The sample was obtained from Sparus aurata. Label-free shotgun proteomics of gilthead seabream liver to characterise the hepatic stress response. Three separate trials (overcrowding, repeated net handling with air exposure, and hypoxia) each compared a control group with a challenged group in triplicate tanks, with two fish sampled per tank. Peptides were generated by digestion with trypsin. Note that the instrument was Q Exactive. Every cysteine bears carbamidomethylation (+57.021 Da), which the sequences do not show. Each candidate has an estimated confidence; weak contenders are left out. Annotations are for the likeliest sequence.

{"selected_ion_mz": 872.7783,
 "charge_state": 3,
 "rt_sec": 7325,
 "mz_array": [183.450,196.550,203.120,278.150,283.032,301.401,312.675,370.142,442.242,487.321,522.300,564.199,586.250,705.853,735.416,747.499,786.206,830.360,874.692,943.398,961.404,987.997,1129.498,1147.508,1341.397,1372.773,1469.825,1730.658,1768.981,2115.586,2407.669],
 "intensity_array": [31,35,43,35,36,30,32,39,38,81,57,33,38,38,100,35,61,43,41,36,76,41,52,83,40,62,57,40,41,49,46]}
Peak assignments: {"487.321": "y4", "522.300": "y10-H2O 2+", "735.416": "y14 2+", "830.360": "b7", "943.398": "b8-H2O", "961.404": "b8", "1129.498": "b10-H2O", "1147.508": "b10", "1372.773": "y13", "1469.825": "y14", "1768.981": "y17-H2O"}
Best match: HAEIEYSMVSPPTISTSAIDLNLK, 0.60
Neutral mass: 2615.313 Da